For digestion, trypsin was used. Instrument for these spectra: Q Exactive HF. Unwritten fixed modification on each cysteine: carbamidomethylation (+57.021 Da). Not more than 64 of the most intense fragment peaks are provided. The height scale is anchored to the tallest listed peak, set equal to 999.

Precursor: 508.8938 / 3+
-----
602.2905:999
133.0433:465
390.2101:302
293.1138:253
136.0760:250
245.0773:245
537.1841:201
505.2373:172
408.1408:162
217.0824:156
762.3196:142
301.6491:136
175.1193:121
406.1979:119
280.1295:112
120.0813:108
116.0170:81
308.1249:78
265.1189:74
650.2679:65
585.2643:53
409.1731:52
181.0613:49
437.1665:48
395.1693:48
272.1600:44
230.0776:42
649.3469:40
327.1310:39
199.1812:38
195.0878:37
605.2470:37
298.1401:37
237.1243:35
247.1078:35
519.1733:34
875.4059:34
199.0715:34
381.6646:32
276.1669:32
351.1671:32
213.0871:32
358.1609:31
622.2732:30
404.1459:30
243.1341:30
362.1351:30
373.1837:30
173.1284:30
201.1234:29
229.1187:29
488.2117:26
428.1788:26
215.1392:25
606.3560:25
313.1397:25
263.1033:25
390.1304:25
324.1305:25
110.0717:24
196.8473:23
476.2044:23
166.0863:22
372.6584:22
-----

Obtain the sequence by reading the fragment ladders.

From precursor m/z 508.8938 and charge 3+, the neutral mass comes to 1523.660 Da.

Series: y; read from: C-terminus; start: water plus a proton (19.018):
y1 175.1193: +156.1015 = R
y2 276.1669: +101.0476 = T
y3 390.2101: +114.0432 = N
y4 505.2373: +115.0272 = D
y5 602.2905: +97.0532 = P
y6 762.3196: +160.0291 = C(+57.02)
y7 875.4059: +113.0863 = L/I
End of the y ladder to MH+: 649.26 = an open gap

b ladder (N-terminus first), start = proton (1.007):
b2 245.0773: +244.0700 = a gap that could be D + E, or M(+15.99) + P
b3 408.1408: +163.0635 = Y
b4 537.1841: +129.0433 = E
b5 650.2679: +113.0838 = L/I

Sequence with mass gaps: (244.0700 Da)YELLCPDNTR. I and L are not distinguished.

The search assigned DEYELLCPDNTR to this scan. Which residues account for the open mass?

DE accounts for the 244.0700 gap (calc. 244.070).
The whole peptide comes to 1523.656 Da, against 1523.660 measured.

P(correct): 99%
Assigned peaks: 602.2905 y5, 133.0433 C(cam) immonium, 390.2101 y3, 293.1138 internal EY, 136.0760 Y immonium, 245.0773 b2, 537.1841 b4, 505.2373 y4, 408.1408 b3, 217.0824 a2, 762.3196 y6, 301.6491 y5(2+), 175.1193 y1, 406.1979 internal YEL, 265.1189 internal EY-CO, 650.2679 b5, 585.2643 y5-NH3, 230.0776 internal DN, 327.1310 internal PDN, 519.1733 b4-H2O, 875.4059 y7, 381.6646 y6(2+), 276.1669 y2, 213.0871 internal PD, 622.2732 a5, 243.1341 internal EL, 373.1837 y3-NH3, 488.2117 y4-NH3, 428.1788 internal PDNT, 215.1392 internal EL-CO, 390.1304 b3-H2O, 372.6584 y6-H2O(2+)